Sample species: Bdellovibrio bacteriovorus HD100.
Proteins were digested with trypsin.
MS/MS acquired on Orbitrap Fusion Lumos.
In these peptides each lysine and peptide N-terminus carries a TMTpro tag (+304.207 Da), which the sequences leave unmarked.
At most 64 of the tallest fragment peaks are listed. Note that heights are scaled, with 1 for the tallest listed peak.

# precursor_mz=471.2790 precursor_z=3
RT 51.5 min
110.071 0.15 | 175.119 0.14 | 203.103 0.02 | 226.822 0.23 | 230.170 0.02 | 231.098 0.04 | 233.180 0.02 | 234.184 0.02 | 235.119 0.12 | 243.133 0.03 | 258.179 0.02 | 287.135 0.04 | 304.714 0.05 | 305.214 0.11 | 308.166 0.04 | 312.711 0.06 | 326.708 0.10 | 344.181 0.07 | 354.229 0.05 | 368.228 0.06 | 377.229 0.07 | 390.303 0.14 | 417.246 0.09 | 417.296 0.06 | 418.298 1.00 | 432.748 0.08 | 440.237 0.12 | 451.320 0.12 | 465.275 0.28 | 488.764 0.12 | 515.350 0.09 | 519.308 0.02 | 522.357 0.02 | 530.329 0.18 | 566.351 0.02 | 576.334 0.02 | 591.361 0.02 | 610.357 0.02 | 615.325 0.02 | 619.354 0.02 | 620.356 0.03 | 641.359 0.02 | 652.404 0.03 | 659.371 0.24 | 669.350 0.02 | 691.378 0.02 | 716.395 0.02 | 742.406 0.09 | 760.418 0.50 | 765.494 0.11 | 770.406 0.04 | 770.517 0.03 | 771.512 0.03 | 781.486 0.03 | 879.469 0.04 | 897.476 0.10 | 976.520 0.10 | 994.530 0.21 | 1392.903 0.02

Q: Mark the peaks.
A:
  110.071 immonium H
  175.119 y1
  203.103 TE-CO internal
  231.098 TE internal
  235.119 PH internal
  243.133 EI internal
  287.135 y2-NH3
  305.214 intact tag
  326.708 b3^2
  344.181 TEI internal
  368.228 b4-H2O^2
  377.229 b4^2
  390.303 a1
  417.246 y3
  418.298 b1
  432.748 b5-H2O^2
  440.237 y7-H2O^2
  465.275 precursor-H2O^3
  488.764 y8-H2O^2
  515.350 b2
  530.329 y4
  610.357 b8-H2O^2
  619.354 b8^2
  641.359 y5-H2O
  652.404 b3
  659.371 y5
  691.378 PHTEII internal
  742.406 y6-H2O
  760.418 y6
  879.469 y7-H2O
  897.476 y7
  976.520 y8-H2O
  994.530 y8

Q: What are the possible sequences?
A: IPHTEIIER - 99%

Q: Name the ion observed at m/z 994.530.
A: The identity of the m/z 994.530 peak is y8: the last 8 residues (PHTEIIER), charge 1+.